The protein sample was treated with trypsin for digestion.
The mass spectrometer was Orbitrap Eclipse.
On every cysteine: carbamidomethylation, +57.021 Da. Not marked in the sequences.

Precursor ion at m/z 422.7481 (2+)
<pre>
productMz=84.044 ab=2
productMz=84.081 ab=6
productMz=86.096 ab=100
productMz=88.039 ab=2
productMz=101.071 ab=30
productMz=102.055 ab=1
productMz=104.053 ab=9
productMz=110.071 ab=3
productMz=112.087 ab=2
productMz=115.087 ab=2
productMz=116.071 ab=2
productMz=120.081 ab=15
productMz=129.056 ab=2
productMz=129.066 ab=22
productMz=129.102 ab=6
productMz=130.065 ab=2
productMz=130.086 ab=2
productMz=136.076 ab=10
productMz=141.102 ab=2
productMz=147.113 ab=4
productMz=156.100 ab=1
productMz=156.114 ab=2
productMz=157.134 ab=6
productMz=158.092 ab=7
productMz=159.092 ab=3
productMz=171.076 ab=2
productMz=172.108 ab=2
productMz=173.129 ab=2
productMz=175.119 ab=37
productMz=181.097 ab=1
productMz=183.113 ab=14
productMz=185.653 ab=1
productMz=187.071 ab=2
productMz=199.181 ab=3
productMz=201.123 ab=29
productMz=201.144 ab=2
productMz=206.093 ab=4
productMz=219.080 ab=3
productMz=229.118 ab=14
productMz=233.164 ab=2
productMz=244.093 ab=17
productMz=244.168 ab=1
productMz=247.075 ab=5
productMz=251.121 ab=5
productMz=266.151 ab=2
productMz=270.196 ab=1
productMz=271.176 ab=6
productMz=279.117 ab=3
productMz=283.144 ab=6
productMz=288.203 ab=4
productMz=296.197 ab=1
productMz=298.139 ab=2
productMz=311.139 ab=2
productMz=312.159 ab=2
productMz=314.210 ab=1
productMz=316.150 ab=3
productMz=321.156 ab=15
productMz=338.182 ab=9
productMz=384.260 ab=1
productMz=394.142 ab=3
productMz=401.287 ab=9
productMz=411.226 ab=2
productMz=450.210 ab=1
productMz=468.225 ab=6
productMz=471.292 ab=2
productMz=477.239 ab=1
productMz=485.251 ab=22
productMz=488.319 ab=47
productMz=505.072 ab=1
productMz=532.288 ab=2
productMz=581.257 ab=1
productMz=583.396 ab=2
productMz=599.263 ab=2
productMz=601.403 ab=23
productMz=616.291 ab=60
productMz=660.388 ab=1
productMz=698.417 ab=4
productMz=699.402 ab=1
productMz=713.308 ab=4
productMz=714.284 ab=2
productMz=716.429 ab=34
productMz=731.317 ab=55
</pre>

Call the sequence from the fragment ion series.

With m/z 422.7481 and charge 2+, the precursor has a neutral mass of 843.482 Da.

Stepping through the y ions from the C-terminus, beginning from water plus a proton (19.018):
y1 175.119: +156.101 = R
y2 288.203: +113.084 = L/I
y3 401.287: +113.084 = L/I
y4 488.319: +87.032 = S
y5 601.403: +113.084 = L/I
y6 716.429: +115.026 = D
From the final y ion to the full peptide (MH+): 128.06 = a gap (could be Q, or A + G, in either order)

b ions: N-terminus first, starting mass one proton (1.007):
b? 129.066: +128.059 = a gap (could be Q, or A + G, in either order)
b? 244.093: +115.027 = D

That gives <gap 128.059>DLSLLR; these steps do not settle the rest. Read L as L or I.

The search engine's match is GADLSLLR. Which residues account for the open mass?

Gap 128.059 -> GA (128.059)
Its calculated mass is 843.481 Da, and the precursor gives 843.482.

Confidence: 0.99
Ions assigned: {"y1": 175.119, "y2": 288.203, "y3": 401.287, "y4": 488.319, "y5": 601.403, "y6": 716.429, "b2": 129.066, "b3": 244.093, "y1-NH3": 158.092, "y2-NH3": 271.176, "y3-NH3": 384.260, "y4-NH3": 471.292, "y5-H2O": 583.396, "y6-H2O": 698.417, "y6-NH3": 699.402, "a2": 101.071, "int(LS-CO)": 173.129, "int(LS-H2O)": 183.113, "int(AD)": 187.071, "int(LS)": 201.123, "int(DL)": 229.118, "int(LSL-H2O)": 296.197, "int(DLS-H2O)": 298.139, "int(LSL)": 314.210, "int(DLS)": 316.150, "imm L/I": 86.096, "imm D": 88.039, "imm R-NH3": 112.087}